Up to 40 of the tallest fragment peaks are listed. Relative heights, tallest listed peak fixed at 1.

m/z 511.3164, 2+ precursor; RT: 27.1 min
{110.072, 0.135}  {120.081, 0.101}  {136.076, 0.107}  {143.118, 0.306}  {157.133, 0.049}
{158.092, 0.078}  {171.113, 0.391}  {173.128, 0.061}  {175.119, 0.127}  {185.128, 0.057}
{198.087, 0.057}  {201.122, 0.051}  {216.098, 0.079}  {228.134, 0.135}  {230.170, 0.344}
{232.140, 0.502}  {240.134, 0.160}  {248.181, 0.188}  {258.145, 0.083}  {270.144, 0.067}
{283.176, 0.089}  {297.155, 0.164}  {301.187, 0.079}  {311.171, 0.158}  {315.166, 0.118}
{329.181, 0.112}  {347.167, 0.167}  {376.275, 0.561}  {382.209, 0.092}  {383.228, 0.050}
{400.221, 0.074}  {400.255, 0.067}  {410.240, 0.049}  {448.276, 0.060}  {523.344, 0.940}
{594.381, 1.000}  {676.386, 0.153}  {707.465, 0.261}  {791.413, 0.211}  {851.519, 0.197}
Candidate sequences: {"VAGSLAFK[TMT6plex]": 0.99}
PTMs: a TMT 6/10/11-plex tag on K8 | Chemical formula: C45[13C]4H81N10[15N]O12 | Calculated mass: 1020.6171 Da | Mass error: +1.1 ppm | Backbone bonds with an ion: 6 of 7 | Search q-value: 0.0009 | Observed mass: 1020.618 Da | Order not fixed by the main ion series: V1-A2
Fragment matches:
immonium F	120.081
a2+	143.118
internal LA-CO	157.133
b2+	171.113
internal SL-CO	173.128
internal LA	185.128
internal AGS-H2O	198.087
internal SL	201.122
internal AGS	216.098
b3+	228.134
whole tag	230.170
internal GSL-H2O	240.134
internal GSL	258.145
b4-H2O+	297.155
b4+	315.166
internal AGSL	329.181
y1+	376.275
b5-H2O+	410.240
y2+	523.344
y3+	594.381
y4+	707.465
y6+	851.519

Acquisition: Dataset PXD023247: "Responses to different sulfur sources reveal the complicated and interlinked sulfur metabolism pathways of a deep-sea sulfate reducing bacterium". Sample origin: Oceanidesulfovibrio marinus. The peptides result from digestion with trypsin. The instrument in this experiment was Q Exactive Plus; ions were fragmented by HCD.